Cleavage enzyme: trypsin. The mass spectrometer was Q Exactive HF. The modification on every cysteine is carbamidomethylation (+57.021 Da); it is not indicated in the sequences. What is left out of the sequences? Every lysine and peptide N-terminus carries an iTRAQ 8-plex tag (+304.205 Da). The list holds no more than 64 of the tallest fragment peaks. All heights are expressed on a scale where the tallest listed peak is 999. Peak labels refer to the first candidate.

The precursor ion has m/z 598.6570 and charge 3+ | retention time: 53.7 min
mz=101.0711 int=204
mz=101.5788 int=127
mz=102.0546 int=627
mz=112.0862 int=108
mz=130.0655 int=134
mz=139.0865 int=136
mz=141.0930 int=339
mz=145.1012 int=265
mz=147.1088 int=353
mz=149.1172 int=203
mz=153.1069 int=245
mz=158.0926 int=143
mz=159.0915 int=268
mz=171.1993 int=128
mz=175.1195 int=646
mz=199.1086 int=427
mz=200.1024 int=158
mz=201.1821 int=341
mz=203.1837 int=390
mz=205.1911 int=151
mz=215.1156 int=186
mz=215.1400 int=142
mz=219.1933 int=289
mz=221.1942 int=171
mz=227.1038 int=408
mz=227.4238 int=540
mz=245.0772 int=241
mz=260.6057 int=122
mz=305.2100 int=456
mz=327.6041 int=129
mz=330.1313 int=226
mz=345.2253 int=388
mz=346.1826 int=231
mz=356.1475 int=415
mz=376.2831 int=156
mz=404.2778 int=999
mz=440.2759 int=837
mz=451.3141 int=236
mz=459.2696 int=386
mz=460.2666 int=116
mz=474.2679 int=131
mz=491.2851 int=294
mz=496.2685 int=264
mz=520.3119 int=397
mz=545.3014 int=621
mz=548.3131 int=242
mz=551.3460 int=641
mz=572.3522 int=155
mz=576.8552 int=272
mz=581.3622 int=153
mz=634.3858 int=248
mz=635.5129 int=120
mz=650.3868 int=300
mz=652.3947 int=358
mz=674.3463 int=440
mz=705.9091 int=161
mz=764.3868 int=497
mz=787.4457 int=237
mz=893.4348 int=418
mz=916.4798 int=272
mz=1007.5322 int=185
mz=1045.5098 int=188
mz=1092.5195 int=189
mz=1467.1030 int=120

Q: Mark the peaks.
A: 175.1195 (y1); 345.2253 (y3); 474.2679 (y4); 545.3014 (y5); 674.3463 (y6); 787.4457 (y7); 916.4798 (y8); 1045.5098 (y9); 404.2778 (b1); 551.3460 (b2); 652.3947 (b3); 1007.5322 (b6); 158.0926 (y1-NH3); 215.1156 (y2-NH3); 634.3858 (b3-H2O); 376.2831 (a1); 330.1313 (int(EAE)); 356.1475 (int(PEE)); 102.0546 (immonium E); 112.0862 (immonium R-NH3); 305.2100 (tag ion)

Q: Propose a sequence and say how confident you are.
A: VFTPEELEAEIGR
Reliability: firm

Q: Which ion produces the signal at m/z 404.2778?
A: It is b1 at m/z 404.2778: the first residue (V), charge 1+.